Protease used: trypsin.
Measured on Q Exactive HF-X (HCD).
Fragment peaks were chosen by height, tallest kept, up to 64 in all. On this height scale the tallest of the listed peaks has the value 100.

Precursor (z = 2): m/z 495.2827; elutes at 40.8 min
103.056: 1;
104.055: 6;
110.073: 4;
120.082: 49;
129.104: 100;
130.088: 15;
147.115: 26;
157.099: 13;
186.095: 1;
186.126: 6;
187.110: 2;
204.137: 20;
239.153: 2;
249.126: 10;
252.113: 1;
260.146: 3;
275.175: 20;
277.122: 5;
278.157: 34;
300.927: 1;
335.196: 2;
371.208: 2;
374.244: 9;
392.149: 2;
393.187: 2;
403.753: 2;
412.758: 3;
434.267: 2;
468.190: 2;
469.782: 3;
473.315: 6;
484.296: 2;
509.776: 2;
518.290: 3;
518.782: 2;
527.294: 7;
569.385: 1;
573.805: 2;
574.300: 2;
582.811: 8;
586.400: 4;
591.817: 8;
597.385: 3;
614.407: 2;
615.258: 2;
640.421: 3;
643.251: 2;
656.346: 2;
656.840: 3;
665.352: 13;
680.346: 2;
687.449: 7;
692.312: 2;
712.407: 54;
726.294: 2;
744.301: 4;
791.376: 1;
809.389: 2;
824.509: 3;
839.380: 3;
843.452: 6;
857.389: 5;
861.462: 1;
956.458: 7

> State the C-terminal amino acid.
K, lysine.

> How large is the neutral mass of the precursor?
988.551 Da, calculated as (m/z − 1.00728) × 2.

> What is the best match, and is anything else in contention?
1. VRDLLDMK, 99%

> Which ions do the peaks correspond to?
imm M: 104.055
y1-H2O+: 129.104
y1-NH3+: 130.088
y1+: 147.115
b2-NH3+: 239.153
y2-H2O+: 260.146
y2+: 278.157
b3+: 371.208
y3+: 393.187
b4+: 484.296
a5+: 569.385
b5+: 597.385
b6+: 712.407
b7+: 843.452
Probable second peptide in the scan: GVFEDNHTIVVAGK (3+, m/z 495.93): b2+ 157.099, y2+ 204.137, y3+ 275.175, y4+ 374.244, y5+ 473.315, y6+ 586.400, y7+ 687.449, y8+ 824.509